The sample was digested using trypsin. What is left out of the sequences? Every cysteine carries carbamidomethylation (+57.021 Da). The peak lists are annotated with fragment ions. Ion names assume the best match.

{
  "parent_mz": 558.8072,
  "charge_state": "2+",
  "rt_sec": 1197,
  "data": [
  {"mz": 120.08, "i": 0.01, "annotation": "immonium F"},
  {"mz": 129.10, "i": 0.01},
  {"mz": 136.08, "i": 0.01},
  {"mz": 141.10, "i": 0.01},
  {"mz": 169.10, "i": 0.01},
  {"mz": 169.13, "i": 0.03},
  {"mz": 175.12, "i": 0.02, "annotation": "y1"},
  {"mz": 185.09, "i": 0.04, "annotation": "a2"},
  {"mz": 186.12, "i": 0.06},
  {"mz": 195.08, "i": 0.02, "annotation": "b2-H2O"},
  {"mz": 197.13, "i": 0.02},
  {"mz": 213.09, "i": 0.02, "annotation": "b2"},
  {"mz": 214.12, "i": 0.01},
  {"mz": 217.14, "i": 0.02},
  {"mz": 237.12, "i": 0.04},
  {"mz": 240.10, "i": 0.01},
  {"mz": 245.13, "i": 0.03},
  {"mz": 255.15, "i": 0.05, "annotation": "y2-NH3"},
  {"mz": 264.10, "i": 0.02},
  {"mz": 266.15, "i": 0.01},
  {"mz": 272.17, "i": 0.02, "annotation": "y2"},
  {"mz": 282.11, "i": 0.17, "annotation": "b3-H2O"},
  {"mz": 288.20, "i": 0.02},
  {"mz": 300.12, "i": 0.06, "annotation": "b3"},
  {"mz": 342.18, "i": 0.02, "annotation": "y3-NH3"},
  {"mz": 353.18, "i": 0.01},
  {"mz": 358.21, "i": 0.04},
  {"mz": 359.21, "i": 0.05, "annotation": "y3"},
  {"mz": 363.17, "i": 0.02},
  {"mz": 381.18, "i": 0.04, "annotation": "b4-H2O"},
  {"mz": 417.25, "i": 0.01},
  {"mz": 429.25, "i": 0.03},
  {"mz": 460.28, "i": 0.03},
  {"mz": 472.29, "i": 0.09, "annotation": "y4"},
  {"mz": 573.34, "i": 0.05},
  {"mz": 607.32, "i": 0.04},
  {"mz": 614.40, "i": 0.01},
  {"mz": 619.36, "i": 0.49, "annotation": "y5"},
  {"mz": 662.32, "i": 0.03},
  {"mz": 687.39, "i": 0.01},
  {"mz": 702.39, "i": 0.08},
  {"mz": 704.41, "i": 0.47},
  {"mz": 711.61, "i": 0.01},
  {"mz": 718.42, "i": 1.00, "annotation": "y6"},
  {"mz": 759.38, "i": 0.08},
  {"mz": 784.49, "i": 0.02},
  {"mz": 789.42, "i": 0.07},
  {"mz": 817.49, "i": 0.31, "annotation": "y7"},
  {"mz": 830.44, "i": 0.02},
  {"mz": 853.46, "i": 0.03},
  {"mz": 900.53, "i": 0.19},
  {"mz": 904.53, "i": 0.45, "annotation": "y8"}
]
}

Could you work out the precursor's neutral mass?
A neutral mass of 1115.600 Da follows from (m/z − 1.00728) × 2.

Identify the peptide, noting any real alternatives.
DPSVVFLSPR (prob. 99%)